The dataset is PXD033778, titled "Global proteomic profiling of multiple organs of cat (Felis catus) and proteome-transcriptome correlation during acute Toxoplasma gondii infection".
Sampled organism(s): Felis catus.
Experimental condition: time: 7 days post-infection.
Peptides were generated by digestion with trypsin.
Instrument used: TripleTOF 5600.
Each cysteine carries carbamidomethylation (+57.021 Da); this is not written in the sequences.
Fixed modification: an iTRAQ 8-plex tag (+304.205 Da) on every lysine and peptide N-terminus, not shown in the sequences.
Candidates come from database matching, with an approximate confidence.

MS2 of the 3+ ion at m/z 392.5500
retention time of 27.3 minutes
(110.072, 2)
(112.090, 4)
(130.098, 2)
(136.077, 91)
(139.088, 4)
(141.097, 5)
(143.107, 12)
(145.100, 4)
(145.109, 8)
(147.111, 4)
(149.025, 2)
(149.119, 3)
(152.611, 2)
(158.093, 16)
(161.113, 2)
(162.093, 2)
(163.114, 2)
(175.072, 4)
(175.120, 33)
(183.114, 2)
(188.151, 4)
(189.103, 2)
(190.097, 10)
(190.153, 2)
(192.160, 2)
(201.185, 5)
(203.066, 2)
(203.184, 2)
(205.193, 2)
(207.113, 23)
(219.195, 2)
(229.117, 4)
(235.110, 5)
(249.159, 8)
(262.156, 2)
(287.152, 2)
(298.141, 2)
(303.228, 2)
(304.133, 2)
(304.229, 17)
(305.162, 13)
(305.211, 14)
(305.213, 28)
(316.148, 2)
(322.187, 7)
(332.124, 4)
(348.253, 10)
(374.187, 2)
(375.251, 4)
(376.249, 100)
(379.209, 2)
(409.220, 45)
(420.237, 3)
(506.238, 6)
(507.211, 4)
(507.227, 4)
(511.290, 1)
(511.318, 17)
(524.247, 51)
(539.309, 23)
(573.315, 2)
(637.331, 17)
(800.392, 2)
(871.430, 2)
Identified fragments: y1 +R 175.120; y2 +F 322.187; y3 +S 409.220; y4 +D 524.247; y5 +I 637.331; y6 +Y 800.392; b1 +A 376.249; b2 +Y 539.309; y1-NH3 158.093; y2-NH3 305.162; y4-H2O 506.238; y4-NH3 507.227; a1 348.253; a2 511.318; internal-DS-CO 175.072; internal-DS 203.066; internal-ID 229.117; internal-IDS-H2O 298.141; internal-IDS 316.148; immonium Y 136.077; tag ion 305.213
Call: AYIDSFR
Estimated probability: 99%
Mods: only the fixed ones | Molecular formula: C47[13C]7H82N13[15N]O15 | Calculated mass: 1174.6289 Da | Precursor error: -0.6 ppm | Explained intensity: 71% | Bonds covered: 6 of 6 | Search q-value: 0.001 | Taxon: Felis catus | Observed mass: 1174.628 Da